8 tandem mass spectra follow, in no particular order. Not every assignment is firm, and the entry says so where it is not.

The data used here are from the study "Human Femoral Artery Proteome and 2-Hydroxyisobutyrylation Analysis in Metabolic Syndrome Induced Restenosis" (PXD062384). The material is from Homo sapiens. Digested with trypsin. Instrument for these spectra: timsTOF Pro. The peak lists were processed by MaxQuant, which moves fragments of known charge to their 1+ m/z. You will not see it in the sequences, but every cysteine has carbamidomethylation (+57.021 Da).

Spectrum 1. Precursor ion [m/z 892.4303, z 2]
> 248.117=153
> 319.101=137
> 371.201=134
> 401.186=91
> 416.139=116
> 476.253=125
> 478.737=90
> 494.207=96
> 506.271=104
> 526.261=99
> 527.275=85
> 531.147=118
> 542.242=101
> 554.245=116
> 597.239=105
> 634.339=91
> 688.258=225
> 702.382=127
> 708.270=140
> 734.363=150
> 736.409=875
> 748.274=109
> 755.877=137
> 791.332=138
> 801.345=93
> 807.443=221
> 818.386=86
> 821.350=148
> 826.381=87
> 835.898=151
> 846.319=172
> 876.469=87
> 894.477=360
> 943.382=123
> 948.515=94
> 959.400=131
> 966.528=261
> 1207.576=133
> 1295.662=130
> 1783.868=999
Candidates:
1) ICGTGGCLASAPLHQNK - probable
Molecular formula: C73H122N24O24S2
Explained intensity: 49%
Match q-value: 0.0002
Marked peaks: b7-H2O (688.26); y6 (736.41); y15²⁺ (755.88); b8-H2O (801.35); y7 (807.44); y16²⁺ (835.90); y8-H2O (876.47); y8 (894.48); b10-H2O (959.40); y12 (1295.66); prec (1783.87)

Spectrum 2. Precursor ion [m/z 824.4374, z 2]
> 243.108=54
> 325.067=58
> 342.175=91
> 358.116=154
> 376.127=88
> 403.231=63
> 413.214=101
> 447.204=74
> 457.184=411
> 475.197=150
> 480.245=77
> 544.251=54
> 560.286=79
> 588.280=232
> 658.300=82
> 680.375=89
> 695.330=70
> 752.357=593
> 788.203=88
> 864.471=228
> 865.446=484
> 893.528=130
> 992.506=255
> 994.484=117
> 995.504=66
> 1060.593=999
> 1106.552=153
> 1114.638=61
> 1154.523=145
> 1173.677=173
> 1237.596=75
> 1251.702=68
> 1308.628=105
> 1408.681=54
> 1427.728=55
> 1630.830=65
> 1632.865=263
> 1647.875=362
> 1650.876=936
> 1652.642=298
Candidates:
1) CQSVLPVPSTHIGPR - probable
Molecular formula: C71H118N22O21S
Explained intensity: 39%
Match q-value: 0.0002
Marked peaks: b3-H2O (358.12); b3 (376.13); a4 (447.20); b4-H2O (457.18); b4 (475.20); a5 (560.29); b5 (588.28); y6 (680.38); y8 (864.47); y10 (1060.59); y11 (1173.68); prec (1647.88)

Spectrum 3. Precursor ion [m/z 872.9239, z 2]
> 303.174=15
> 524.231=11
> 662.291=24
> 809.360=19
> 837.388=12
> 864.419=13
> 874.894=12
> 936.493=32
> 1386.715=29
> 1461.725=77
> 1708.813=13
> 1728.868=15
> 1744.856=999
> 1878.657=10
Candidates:
1) GPEPGSHFPEGEHVIR - possible
Marked peaks: b7 (662.29); b8 (809.36); prec-NH3²⁺ (864.42); y8 (936.49); y13 (1461.73)

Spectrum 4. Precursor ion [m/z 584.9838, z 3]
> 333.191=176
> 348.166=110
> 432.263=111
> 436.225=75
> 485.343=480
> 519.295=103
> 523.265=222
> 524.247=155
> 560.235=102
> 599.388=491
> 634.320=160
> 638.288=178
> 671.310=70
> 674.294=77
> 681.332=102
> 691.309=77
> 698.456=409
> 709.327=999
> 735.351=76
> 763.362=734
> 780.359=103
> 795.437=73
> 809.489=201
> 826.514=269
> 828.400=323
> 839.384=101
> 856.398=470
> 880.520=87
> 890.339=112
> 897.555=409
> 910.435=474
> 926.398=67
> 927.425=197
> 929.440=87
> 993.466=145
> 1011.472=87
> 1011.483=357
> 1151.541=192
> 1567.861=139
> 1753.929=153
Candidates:
1) GQHLSDAFAQVNPLKK - confident
Molecular formula: C78H125N23O23
Explained intensity: 57%
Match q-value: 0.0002
Marked peaks: b4 (436.23); y4 (485.34); b5 (523.27); y5 (599.39); b6 (638.29); a7 (681.33); b7-H2O (691.31); y6 (698.46); b7 (709.33); y7-NH3 (809.49); y7 (826.51); a8 (828.40); b8 (856.40); y8-NH3 (880.52); y8 (897.56); b9 (927.43); y14 (1567.86)

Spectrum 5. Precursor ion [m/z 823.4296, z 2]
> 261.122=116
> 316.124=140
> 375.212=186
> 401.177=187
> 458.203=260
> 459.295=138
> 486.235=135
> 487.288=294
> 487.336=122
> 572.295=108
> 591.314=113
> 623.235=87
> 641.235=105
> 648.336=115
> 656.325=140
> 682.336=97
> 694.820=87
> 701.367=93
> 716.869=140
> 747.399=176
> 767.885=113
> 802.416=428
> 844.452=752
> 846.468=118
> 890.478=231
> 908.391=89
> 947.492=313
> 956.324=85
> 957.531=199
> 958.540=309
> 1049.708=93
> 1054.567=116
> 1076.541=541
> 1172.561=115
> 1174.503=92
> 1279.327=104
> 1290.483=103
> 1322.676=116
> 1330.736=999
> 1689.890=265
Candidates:
1) WEPYLLPVLSDASR - probable
Molecular formula: C77H116N18O22
Explained intensity: 39%
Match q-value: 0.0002
Marked peaks: b2 (316.12); internal PYLL (487.29); y6 (648.34); y7 (747.40); b6 (802.42); y8 (844.45); y9 (957.53); y12 (1330.74)

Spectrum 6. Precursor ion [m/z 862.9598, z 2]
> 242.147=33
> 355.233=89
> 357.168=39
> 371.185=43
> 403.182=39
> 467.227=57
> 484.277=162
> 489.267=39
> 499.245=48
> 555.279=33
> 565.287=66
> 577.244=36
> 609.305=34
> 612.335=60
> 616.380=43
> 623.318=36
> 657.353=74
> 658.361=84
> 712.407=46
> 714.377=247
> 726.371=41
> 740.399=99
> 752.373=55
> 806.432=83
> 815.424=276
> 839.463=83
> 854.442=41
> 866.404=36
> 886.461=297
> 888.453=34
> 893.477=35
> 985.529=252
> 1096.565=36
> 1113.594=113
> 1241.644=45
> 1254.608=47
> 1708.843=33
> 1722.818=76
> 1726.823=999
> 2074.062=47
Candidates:
1) LQLEQQVATGPALDNK - confident
Molecular formula: C74H125N21O26
Explained intensity: 49%
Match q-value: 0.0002
Marked peaks: b2 (242.15); b3 (355.23); b4 (484.28); y4 (489.27); b5 (612.34); y6 (657.35); y7 (714.38); b6 (740.40); y8 (815.42); b7 (839.46); prec-NH3²⁺ (854.44); y9 (886.46); b8-NH3 (893.48); y10 (985.53); y11-NH3 (1096.57); y11 (1113.59); y12 (1241.64)

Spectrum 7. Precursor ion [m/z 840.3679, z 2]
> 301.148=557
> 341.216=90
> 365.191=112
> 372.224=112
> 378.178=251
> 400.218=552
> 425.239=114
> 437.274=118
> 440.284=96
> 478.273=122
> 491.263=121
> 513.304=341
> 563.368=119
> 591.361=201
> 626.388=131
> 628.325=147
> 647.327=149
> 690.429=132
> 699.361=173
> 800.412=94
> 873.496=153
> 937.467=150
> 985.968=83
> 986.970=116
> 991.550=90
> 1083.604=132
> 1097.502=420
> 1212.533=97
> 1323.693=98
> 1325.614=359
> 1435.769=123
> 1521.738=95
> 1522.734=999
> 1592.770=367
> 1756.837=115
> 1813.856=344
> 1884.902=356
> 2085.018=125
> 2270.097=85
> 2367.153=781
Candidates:
1) NILVSDMEMNEQQE - possible
Marked peaks: b3 (341.22); b4 (440.28)

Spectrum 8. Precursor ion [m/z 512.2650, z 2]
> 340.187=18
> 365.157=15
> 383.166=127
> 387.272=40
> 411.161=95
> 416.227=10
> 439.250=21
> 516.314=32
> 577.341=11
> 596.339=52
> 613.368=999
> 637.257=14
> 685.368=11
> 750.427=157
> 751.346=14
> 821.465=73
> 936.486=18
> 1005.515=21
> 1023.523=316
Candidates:
1) SDAHPELVR - confident
Molecular formula: C43H70N14O15
Explained intensity: 95%
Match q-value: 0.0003
Marked peaks: internal PEL (340.19); a4 (383.17); y3 (387.27); b4 (411.16); y4 (516.31); y5-NH3 (596.34); y5 (613.37); b6 (637.26); y6 (750.43); y7 (821.47); y8 (936.49); prec (1023.52)